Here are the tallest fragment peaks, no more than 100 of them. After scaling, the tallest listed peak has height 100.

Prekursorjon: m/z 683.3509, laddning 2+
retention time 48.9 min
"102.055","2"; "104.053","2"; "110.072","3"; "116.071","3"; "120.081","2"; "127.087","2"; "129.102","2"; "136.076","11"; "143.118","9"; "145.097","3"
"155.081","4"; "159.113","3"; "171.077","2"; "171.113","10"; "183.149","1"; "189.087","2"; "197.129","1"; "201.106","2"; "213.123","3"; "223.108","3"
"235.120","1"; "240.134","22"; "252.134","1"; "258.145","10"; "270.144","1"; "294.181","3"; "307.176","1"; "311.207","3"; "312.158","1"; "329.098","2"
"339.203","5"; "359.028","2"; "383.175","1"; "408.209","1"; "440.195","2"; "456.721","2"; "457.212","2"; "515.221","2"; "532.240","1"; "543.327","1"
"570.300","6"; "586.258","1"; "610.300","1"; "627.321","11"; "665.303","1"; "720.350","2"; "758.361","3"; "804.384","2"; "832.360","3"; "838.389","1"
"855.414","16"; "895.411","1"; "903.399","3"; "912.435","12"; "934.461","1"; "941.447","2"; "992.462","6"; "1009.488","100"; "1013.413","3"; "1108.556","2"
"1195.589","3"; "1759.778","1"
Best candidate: GISVPGPMGPSGPRG
Reliability: firm, 99%
Chemical formula: C58H96N18O18S
Precursor mass error: +0.1 ppm
Backbone bonds with an ion: 8 of 14
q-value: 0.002
From protein: Collagen alpha-1(I) chain (COL1A1, P02452)
Residues: 174-188
Measured neutral mass: 1364.687 Da
Order not shown by the fragments: G1-I2, P10-G15
Peak assignments:
| m/z | ion |
|---|---|
| 104.053 | imm M |
| 127.087 | int(PG-CO) |
| 143.118 | a2+ |
| 155.081 | int(PG) |
| 171.113 | b2+ |
| 197.129 | int(VP) |
| 240.134 | b3-H2O+ |
| 252.134 | int(PGP) |
| 258.145 | b3+ |
| 339.203 | b4-H2O+ |
| 383.175 | int(PGPM) |
| 440.195 | int(PGPMG) |
| 456.721 | y10++ |
| 570.300 | y6+ |
| 610.300 | y7-NH3+ |
| 627.321 | y7+ |
| 758.361 | y8+ |
| 838.389 | y9-NH3+ |
| 855.414 | y9+ |
| 895.411 | y10-NH3+ |
| 912.435 | y10+ |
| 992.462 | y11-NH3+ |
| 1009.488 | y11+ |
| 1108.556 | y12+ |
| 1195.589 | y13+ |

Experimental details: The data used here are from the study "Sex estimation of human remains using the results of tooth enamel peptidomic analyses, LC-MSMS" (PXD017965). Taxonomy: Homo sapiens. Sample details: material: tooth enamel (archaeological remains). Data were acquired on peptides that had not been treated with a protease. For these measurements the instrument was Q Exactive.